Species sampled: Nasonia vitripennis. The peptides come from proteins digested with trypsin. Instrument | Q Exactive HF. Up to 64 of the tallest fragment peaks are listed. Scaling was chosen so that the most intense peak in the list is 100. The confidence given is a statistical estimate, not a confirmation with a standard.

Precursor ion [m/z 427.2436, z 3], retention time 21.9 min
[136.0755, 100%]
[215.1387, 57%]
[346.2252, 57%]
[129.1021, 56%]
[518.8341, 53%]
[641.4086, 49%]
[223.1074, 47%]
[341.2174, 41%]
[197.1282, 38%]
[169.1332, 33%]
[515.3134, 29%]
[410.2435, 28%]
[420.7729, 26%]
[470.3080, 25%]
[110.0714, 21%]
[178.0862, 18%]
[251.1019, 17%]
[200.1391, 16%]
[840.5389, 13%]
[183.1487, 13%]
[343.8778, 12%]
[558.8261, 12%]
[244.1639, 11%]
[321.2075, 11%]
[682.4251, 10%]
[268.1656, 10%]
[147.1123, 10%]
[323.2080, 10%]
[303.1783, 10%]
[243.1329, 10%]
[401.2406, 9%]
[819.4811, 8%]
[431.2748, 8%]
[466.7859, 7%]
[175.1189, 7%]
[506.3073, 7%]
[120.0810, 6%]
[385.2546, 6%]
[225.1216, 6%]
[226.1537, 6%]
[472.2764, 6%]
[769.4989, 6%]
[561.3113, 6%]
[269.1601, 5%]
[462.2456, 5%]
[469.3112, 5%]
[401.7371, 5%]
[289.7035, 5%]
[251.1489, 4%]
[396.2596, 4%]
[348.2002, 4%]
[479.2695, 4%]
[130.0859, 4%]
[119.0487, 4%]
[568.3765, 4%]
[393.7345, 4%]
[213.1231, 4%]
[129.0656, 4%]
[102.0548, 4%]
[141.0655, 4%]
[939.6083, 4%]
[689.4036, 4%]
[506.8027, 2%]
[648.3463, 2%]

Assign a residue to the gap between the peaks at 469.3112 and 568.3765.
The gap comes to 99.0653. The residue that fits is valine (V), residue mass 99.0684.

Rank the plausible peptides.
YSPLHNVKPPK (prob. 0.99)

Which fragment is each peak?
* 110.0714 = imm H
* 129.1021 = y1-H2O
* 130.0859 = y1-NH3
* 136.0755 = imm Y
* 147.1123 = y1
* 223.1074 = a2
* 226.1537 = y2-H2O
* 244.1639 = y2
* 251.1019 = b2
* 323.2080 = y3-H2O
* 341.2174 = y3
* 343.8778 = y9^3
* 348.2002 = int(PLH)
* 410.2435 = y7^2
* 462.2456 = int(PLHN)
* 466.7859 = y8^2
* 469.3112 = y4
* 479.2695 = int(HNVK)
* 506.8027 = y9-NH3^2
* 515.3134 = y9^2
* 558.8261 = y10^2
* 561.3113 = int(PLHNV)
* 568.3765 = y5
* 682.4251 = y6
* 689.4036 = int(PLHNVK)
* 819.4811 = y7
Likely interfering peptide: ELPVAKPIKGAR (3+, m/z 426.93): y1 175.1189, b2 243.1329, y3 303.1783, y6 641.4086, y7 769.4989, y8 840.5389, y9 939.6083